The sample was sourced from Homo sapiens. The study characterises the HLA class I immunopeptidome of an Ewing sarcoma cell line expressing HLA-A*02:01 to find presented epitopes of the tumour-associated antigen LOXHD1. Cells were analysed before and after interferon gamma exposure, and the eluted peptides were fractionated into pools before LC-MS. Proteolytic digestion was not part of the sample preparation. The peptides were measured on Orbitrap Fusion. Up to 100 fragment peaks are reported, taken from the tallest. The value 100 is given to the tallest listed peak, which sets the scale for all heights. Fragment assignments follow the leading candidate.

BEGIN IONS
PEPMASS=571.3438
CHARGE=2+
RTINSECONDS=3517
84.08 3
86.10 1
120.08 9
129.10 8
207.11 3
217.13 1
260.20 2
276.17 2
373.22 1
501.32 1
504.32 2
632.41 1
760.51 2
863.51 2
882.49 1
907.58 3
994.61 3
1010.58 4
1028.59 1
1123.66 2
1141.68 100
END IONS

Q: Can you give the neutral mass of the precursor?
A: Evaluating 2 × (m/z − 1.00728) gives 1140.673 Da.

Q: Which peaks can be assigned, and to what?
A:
- 260.20: y2
- 504.32: y4
- 632.41: y5
- 760.51: y6
- 907.58: y7
- 994.61: y8
- 882.49: b7
- 1010.58: b8
- 207.11: a2
- 1141.68: precursor
- 373.22: int(KPF)
- 501.32: int(FKKP)
- 84.08: imm. K-NH3
- 86.10: imm. L/I
- 120.08: imm. F

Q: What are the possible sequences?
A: FSFKKPFKL
Estimated confidence: 0.99